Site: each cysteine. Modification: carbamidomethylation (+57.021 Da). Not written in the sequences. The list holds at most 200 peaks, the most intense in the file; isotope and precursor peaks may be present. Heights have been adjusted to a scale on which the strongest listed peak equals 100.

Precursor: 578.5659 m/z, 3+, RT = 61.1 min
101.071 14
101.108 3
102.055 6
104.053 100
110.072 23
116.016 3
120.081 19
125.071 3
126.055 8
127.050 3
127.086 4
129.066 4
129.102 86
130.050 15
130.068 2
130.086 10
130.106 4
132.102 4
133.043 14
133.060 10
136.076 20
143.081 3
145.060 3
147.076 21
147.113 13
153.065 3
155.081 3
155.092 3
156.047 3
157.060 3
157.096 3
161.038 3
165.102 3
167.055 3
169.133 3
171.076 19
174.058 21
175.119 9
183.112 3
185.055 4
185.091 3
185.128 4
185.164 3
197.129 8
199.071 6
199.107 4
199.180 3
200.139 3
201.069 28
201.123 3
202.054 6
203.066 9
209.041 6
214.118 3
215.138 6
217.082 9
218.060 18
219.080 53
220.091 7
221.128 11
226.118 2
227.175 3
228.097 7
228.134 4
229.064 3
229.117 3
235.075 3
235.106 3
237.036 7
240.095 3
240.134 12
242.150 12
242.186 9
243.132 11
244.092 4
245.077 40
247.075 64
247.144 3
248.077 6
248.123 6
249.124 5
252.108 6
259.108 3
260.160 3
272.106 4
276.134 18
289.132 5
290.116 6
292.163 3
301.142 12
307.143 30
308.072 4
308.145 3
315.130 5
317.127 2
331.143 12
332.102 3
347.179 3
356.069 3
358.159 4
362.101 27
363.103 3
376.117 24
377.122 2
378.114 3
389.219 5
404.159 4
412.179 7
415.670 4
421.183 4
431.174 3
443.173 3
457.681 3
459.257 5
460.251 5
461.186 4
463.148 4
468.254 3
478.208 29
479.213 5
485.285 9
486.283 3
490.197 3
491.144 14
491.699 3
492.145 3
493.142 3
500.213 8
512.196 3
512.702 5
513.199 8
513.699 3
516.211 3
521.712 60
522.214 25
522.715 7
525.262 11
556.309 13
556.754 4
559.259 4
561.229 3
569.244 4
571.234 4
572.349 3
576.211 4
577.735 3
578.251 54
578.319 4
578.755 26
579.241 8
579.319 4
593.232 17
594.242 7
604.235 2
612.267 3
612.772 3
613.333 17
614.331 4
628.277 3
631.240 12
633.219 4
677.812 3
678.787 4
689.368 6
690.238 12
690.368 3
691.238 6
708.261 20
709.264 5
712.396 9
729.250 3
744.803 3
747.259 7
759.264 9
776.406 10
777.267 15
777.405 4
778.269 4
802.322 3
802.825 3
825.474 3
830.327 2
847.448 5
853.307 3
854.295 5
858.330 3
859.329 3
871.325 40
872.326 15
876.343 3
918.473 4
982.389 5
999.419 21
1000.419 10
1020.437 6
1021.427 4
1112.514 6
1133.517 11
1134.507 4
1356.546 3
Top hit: MDMDEIKYDDGNCK (near certain, 99%)
Chemical formula: C69H108N18O28S3; Calculated mass: 1732.6743 Da; Precursor mass error: +0.9 ppm; Residues the ladder does not order: M1-D2, D4-E5
Peak labels:
ion	m/z
immonium K	101.108
immonium E	102.055
immonium M	104.053
y1-18	129.102
y1-17	130.086
immonium C(cam)	133.043
immonium Y	136.076
y1	147.113
a2	219.080
b2-18	229.064
b2	247.075
b2 M+1	248.077
y2-18	289.132
y2-17	290.116
y2	307.143
y2 M+1	308.145
internal GNC	332.102
internal DEI	358.159
internal DMD	362.101
internal DMD M+1	363.103
internal MDE	376.117
internal MDE M+1	377.122
b3	378.114
y3-17	404.159
y3	421.183
y4-17	461.186
y4	478.208
y4 M+1	479.213
internal DMDE	491.144
y8-17^2+	491.699
internal DMDE M+1	492.145
y8^2+	500.213
y9^2+	556.754
b9^2+	571.234
y5-17	576.211
y5	593.232
y10-18^2+	612.267
y10-18^2+ M+1	612.772
y11^2+	678.787
y6	708.261
y6 M+1	709.264
y7-18	853.307
y7-17	854.295
y7	871.325
y7 M+1	872.326
y8-17	982.389
y8	999.419
y8 M+1	1000.419

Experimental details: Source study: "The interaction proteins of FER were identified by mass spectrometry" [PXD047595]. The sample was taken from Arabidopsis thaliana. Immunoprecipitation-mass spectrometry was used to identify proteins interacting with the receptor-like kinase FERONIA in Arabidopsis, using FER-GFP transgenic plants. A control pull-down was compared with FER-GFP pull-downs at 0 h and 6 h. The sample: genotype: FER-GFP transgenic; treatment: FER-GFP pull-down. Digest: trypsin. Mass spectrometer: Q Exactive Plus. Fragmentation method: HCD.